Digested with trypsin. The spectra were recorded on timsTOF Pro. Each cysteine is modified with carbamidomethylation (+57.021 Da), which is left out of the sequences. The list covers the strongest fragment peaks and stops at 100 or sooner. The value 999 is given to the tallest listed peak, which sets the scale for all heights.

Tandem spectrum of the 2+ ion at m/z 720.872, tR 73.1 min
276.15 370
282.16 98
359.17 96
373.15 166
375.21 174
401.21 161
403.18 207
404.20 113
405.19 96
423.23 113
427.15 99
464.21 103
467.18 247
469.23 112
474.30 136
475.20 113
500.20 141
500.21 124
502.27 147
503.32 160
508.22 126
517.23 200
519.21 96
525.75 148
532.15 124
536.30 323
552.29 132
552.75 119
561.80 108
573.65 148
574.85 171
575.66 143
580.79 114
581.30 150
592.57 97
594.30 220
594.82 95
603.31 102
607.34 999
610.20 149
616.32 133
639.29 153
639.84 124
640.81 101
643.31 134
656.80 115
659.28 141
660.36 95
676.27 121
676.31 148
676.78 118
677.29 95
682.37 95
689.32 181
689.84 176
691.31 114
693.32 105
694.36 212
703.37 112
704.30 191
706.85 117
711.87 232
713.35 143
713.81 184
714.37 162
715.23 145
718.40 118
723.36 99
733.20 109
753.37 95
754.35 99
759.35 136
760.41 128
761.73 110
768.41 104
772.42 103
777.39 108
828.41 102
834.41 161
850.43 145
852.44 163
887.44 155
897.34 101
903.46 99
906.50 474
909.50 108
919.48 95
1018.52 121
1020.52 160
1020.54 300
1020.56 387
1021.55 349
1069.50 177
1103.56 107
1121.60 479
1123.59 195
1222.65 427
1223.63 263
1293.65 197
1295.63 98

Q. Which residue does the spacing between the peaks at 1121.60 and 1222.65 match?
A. The match is threonine (T): gap 101.05, residue mass 101.05.

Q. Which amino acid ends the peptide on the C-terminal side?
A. Lysine (K).

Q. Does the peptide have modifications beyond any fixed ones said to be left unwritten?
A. No reportable modification.

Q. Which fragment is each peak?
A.
- y2 +EK, 276.15
- y3 +F, 423.23
- y4 +L, 536.30
- y5 +A, 607.34
- y7 +WI, 906.50
- y8 +N, 1020.56
- y9 +T, 1121.60
- y10 +T, 1222.65
- b7, 834.41
- b9 +AL, 1018.52
- y8-NH3++, 502.27
- y9-H2O, 1103.56
- y9-H2O++, 552.29
- y10-NH3++, 603.31
- b5-H2O, 517.23
- b6-NH3, 704.30
- b8-H2O, 887.44
- prec-H2O++, 711.87

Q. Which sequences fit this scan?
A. FATTNWIALFEK (99%)

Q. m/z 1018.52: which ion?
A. m/z 1018.52 is assigned as b9, that is, the first 9 residues (FATTNWIAL), charge 1+.

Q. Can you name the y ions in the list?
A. y2, y3, y4, y5, y7, y8, y9 and y10.

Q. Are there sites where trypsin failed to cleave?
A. No, none.